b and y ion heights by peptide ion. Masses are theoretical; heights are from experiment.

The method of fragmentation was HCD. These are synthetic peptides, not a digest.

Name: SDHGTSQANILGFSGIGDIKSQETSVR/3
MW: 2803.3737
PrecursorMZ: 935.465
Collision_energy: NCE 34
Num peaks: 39
175.1190 41 y1
274.1874 5 y2
340.1252 51 b3
361.2194 9 y3
397.1466 18 b4
449.6861 31 b9(2+)
462.2671 30 y4
467.7513 18 y8(2+)
498.1943 31 b5
506.2281 23 b10(2+)
524.2933 26 y9(2+)
585.2263 7 b6
591.3097 19 y5
610.3175 17 y11(2+)
666.8595 10 y12(2+)
695.3702 13 y13(2+)
713.2849 20 b7
719.3682 26 y6
738.8863 22 y14(2+)
784.3220 26 b8
806.4003 100 y7
812.4205 10 y15(2+)
840.9312 15 y16(2+)
897.4733 17 y17(2+)
898.3649 74 b9
934.4952 63 y8
954.0153 6 y18(2+)
1011.4490 38 b10
1047.5793 44 y9
1124.5331 21 b11
1162.6062 18 y10
1181.5546 16 b12
1219.6277 74 y11
1328.6229 7 b13
1332.7118 11 y12
1389.7333 23 y13
1476.7653 29 y14
1623.8336 7 y15
1680.8551 21 y16

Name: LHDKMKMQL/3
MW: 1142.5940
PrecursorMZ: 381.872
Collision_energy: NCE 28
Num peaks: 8
132.1019 82 y1
251.1503 100 b2
366.1772 27 b3
442.7277 27 b7(2+)
506.7570 17 b8(2+)
515.7623 68 y8(2+)
519.2960 16 y4
753.4076 10 b6

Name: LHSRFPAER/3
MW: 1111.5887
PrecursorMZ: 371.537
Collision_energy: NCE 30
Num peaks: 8
175.1190 33 y1
236.6293 6 y4(2+)
251.1503 22 b2
375.1987 6 y3
431.7301 100 y7(2+)
472.2514 17 y4
500.2596 59 y8(2+)
619.3198 9 y5

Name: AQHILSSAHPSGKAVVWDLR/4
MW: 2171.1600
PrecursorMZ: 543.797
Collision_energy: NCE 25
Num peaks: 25
175.1190 3 y1
200.1030 11 b2
288.2030 37 y2
337.1619 11 b3
344.6925 3 y5(2+)
403.2299 5 y3
409.8997 4 y11(3+)
450.2459 7 b4
455.5860 4 y12(3+)
473.2487 20 b9(2+)
495.6038 10 b15(3+)
521.7751 14 b10(2+)
528.6266 8 b16(3+)
537.2864 9 y15(3+)
565.8195 4 y10(2+)
574.9810 14 y16(3+)
589.3093 24 y4
612.6757 10 y17(3+)
614.3458 29 y11(2+)
628.9954 22 b18(3+)
657.8493 5 b13(2+)
658.3621 100 y18(3+)
688.3777 12 y5
693.3679 7 b14(2+)
805.4259 6 y15(2+)

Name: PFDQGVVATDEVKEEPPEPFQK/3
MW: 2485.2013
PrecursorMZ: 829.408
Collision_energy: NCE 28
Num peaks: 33
147.1128 14 y1
245.1284 38 b2
275.1714 13 y2
360.1554 41 b3
421.7240 13 y7(2+)
488.2140 23 b4
519.2925 56 y4
545.2354 13 b5
614.8140 13 y10(2+)
644.3038 38 b6
664.3483 17 y11(2+)
728.8696 9 y12(2+)
743.3723 30 b7
745.3879 15 y6
758.3699 27 b14(2+)
814.4094 13 b8
822.8912 26 b15(2+)
836.9069 10 y14(2+)
842.4407 100 y7
872.4254 25 y15(2+)
915.4570 10 b9
921.9597 26 y16(2+)
971.4833 28 y8
971.4938 28 y17(2+)
984.4653 9 b18(2+)
1000.0046 45 y18(2+)
1030.4840 14 b10
1100.5259 20 y9
1106.5259 21 b20(2+)
1121.5474 37 y20(2+)
1159.5266 15 b11
1195.0815 11 y21(2+)
1228.6208 14 y10

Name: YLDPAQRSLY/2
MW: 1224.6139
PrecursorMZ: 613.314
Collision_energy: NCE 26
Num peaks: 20
182.0812 12 y1
277.1547 31 b2
295.1652 3 y2
392.1816 39 b3
417.7271 31 y7(2+)
466.2352 5 b8(2+)
475.2405 22 y8(2+)
522.7773 11 b9(2+)
531.7825 2 y9(2+)
538.2984 4 y4
560.2715 1 b5
666.3569 5 y5
688.3301 1 b6
737.3940 7 y6
834.4468 100 y7
844.4312 2 b7
931.4632 7 b8
949.4738 80 y8
1044.5472 8 b9
1062.5579 6 y9

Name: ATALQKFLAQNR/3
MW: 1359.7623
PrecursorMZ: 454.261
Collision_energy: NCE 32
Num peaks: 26
173.0921 42 b2
175.1190 11 y1
209.1139 1 y3(2+)
244.1292 4 b3
244.6324 1 y4(2+)
289.1619 13 y2
301.1745 1 y5(2+)
307.1870 1 b6(2+)
357.2133 3 b4
374.7086 1 y6(2+)
417.2205 32 y3
438.7561 25 y7(2+)
485.2718 6 b5
488.2576 97 y4
502.7854 11 y8(2+)
559.3275 23 y9(2+)
594.8460 42 y10(2+)
601.3416 71 y5
613.3668 2 b6
645.3699 10 y11(2+)
748.4100 100 y6
760.4352 7 b7
873.5193 1 b8
876.5050 47 y7
1004.5636 13 y8
1117.6477 1 y9